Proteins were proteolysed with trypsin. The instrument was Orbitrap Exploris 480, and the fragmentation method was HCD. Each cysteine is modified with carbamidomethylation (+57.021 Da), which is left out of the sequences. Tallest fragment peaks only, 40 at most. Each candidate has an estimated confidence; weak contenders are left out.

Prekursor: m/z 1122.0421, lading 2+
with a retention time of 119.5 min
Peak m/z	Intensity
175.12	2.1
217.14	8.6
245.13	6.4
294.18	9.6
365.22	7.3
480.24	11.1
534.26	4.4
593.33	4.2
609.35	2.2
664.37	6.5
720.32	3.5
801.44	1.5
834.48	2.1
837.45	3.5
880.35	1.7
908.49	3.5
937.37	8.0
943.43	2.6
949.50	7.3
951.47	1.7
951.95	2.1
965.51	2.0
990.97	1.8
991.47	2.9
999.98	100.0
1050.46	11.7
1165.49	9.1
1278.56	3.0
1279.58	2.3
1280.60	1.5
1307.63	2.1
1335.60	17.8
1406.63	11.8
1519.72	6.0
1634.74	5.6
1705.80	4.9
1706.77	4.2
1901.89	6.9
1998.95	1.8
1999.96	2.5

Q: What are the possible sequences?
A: MLPPVADLAGLDLGCGEGSNTR
Match probability: 99%
Close rivals: n/a

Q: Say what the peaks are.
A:
999.98  y20 2+
1335.60  y13
1406.63  y14
1050.46  y10
480.24  internal-PPVAD
294.18  internal-PPV
1165.49  y11
217.14  a2
937.37  y9
365.22  internal-PPVA
1901.89  y19
245.13  b2
1519.72  y15
1634.74  y16
1705.80  y17
534.26  y5
593.33  internal-PPVADL
720.32  y7
908.49  b9
837.45  b8
1278.56  y12
991.47  y20-NH3 2+
1999.96  y20 iso1
609.35  b6
175.12  y1
965.51  b10
1998.95  y20
990.97  y20-H2O 2+
880.35  y8
951.47  y19 2+

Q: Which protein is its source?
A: Methyltransferase (RL3009, Q1MEX7, Rhizobium johnstonii), residues 40 to 61.

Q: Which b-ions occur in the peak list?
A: b2, b6, b8, b9 and b10.